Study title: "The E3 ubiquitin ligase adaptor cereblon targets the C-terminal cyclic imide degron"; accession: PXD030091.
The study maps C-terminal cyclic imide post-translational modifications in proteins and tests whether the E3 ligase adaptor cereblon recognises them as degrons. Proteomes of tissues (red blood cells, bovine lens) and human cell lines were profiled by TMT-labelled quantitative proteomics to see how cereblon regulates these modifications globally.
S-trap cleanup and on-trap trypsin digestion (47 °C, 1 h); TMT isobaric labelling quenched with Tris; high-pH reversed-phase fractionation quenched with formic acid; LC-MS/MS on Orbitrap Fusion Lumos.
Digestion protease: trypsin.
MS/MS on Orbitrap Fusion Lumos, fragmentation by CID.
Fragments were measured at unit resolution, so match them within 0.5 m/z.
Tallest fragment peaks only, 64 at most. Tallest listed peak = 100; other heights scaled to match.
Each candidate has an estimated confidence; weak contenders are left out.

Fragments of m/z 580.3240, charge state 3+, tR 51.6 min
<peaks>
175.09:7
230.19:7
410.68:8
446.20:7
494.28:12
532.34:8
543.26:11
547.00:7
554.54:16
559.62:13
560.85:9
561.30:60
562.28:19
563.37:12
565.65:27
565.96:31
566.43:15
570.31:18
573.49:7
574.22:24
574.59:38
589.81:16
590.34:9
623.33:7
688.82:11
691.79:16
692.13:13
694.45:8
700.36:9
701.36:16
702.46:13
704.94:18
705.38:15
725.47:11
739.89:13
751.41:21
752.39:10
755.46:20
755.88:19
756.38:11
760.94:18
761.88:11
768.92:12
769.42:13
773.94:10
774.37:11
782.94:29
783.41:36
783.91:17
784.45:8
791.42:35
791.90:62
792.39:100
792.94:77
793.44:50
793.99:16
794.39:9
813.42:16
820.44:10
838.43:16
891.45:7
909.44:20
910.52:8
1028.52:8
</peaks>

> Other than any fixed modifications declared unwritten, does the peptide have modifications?
Yes: a TMT 6/10/11-plex tag on the N-terminus.

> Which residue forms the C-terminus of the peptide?
The residue is arginine (R).

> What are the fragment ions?
mz,ion
561.30,y5
574.59,prec-H2O^3
783.41,b13^2
751.41,b5
909.44,b7
562.28,y5 M+1
704.94,y13^2
838.43,b6
589.81,b9^2
739.89,b12^2
494.28,b2
688.82,b11^2
543.26,y5-H2O
820.44,b6-H2O
752.39,b5 M+1
773.94,b13-H2O^2
700.36,y6-NH3
694.45,b4
910.52,b7 M+1
891.45,b7-H2O
623.33,y12^2
175.09,y1

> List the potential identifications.
(+229.16)-TYSLGSALRPTTSR, almost certain, 99%